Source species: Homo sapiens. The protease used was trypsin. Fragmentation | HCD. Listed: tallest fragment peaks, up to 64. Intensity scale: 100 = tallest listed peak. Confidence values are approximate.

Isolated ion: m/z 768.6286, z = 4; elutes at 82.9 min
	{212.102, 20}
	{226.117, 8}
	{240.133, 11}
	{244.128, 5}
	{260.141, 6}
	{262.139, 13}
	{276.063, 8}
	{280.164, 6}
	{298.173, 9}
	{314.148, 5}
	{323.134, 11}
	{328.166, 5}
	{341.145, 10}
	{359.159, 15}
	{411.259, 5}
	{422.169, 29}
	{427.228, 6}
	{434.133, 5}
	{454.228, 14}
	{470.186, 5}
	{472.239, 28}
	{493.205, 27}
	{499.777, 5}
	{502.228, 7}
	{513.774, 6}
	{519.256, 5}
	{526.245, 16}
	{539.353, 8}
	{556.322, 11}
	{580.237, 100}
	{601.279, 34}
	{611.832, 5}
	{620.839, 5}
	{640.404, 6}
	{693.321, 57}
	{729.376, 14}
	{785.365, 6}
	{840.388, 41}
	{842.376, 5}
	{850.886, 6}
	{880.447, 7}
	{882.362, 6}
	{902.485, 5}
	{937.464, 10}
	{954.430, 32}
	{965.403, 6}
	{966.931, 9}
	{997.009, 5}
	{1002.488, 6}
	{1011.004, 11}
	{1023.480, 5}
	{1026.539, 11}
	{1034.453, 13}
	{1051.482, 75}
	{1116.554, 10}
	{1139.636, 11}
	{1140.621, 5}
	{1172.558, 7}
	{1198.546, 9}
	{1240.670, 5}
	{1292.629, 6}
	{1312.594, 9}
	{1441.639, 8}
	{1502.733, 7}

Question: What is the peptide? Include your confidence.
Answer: DDKIEKPSLLTMMKENFPNFLSAC[Carbamidomethyl]DK - confident, 99%

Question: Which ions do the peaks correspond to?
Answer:
y2	262.139
y3	422.169
y4	493.205
y5	580.237
y6	693.321
y7	840.388
y8	954.430
y9	1051.482
y9^2+	526.245
y10	1198.546
y11	1312.594
y12	1441.639
y13^2+	785.365
y14^2+	850.886
y16^2+	966.931
y17^2+	1023.480
b4	472.239
b5	601.279
b6	729.376
b9	1026.539
b9^2+	513.774
b11	1240.670
b11^2+	620.839
b15^2+	880.447
b16^2+	937.464
b17^2+	1011.004
b19^2+	1116.554
y2-H2O	244.128
y9-NH3	1034.453
y14-NH3^2+	842.376
b3-H2O	341.145
b4-H2O	454.228
b11-H2O^2+	611.832
b17-NH3^2+	1002.488
internal PN	212.102
internal MK	260.141
internal C[Carbamidomethyl]D	276.063
internal PSL-H2O	280.164
internal PSL	298.173
internal PSLL	411.259
internal SAC[Carbamidomethyl]D	434.133
internal KENF	519.256

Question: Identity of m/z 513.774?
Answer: m/z 513.774: b9^2+, the first 9 residues (DDKIEKPSL), charge 2+.

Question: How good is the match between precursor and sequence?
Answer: Calculated m/z 768.6276 implies an error of +1.3 ppm.